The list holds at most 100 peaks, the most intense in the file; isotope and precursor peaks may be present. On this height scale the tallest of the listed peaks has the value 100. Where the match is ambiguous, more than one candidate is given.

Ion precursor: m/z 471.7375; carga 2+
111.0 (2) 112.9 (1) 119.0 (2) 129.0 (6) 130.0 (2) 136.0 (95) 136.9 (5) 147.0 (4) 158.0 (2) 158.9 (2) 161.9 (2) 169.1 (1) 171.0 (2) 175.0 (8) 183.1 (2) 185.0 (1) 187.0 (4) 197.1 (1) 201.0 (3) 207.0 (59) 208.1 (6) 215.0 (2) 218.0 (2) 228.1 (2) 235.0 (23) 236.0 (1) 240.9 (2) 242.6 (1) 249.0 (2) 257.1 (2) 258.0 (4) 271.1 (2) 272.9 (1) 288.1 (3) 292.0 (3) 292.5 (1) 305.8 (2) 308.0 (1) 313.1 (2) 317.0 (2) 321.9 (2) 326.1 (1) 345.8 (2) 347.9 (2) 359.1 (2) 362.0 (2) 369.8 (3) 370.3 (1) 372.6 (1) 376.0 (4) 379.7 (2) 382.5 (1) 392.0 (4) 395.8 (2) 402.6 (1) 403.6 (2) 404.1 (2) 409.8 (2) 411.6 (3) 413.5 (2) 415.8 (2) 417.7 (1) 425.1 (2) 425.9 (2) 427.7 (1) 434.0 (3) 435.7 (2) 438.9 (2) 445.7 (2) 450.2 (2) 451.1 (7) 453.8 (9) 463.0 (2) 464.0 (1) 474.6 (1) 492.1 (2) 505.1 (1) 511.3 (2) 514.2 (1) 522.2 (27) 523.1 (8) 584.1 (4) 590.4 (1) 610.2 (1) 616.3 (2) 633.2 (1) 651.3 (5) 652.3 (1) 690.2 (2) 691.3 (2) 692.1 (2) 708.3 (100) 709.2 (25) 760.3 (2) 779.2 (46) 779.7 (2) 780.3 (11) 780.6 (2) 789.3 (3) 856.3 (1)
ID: YAGEAYLR
P(correct): 99%
Chemical formula: C43H63N11O13 | Calculated monoisotopic mass: 941.4607 Da | Precursor error: -0.2 ppm | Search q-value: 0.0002
Ion assignments:
m/z 158.0: y1-NH3
m/z 175.0: y1
m/z 207.0: a2
m/z 235.0: b2
m/z 288.1: y2
m/z 292.0: b3
m/z 451.1: y3
m/z 492.1: b5
m/z 522.2: y4
m/z 523.1: y4 isotope
m/z 651.3: y5
m/z 652.3: y5 isotope
m/z 690.2: y6-H2O
m/z 708.3: y6
m/z 709.2: y6 isotope
m/z 779.2: y7

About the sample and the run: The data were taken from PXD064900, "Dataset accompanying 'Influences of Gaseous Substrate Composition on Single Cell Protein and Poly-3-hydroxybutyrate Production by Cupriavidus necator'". Sample: Cupriavidus necator H16. Digestion was done with trypsin. The experiment used Orbitrap Fusion Lumos as its mass spectrometer. Fragment tolerance: 0.5 m/z.